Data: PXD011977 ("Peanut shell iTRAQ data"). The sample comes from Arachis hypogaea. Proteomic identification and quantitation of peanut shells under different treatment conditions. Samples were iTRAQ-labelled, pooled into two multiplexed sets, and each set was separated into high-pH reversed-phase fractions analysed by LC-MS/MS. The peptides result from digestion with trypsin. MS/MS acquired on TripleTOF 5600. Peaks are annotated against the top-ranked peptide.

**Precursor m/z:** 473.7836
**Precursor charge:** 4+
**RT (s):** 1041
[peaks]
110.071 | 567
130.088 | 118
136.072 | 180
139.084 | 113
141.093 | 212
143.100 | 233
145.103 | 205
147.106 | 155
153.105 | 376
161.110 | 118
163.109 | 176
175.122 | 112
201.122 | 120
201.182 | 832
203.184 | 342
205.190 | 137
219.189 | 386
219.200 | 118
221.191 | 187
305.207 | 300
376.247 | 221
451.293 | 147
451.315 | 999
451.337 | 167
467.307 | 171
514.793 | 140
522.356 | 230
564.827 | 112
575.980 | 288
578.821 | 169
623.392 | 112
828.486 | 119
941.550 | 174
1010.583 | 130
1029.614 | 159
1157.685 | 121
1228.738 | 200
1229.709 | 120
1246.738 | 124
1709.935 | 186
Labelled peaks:
mz,ion
451.315,y1
522.356,y2
941.550,b5
578.821,b7(2+)
514.793,b6(2+)
1010.583,b6-H2O
623.392,y3
Possible identities:
1) [+304.2054]-RVFYASQLTAK[+304.2054] | 0.99
Modifications: an iTRAQ 8-plex tag on the N-terminus and an iTRAQ 8-plex tag on K11; Theoretical neutral mass: 1891.1141 Da; Precursor mass error: -4.6 ppm; Share of listed intensity explained: 22%; Backbone bonds with an ion: 6 of 10; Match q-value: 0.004; Precursor neutral mass: 1891.105 Da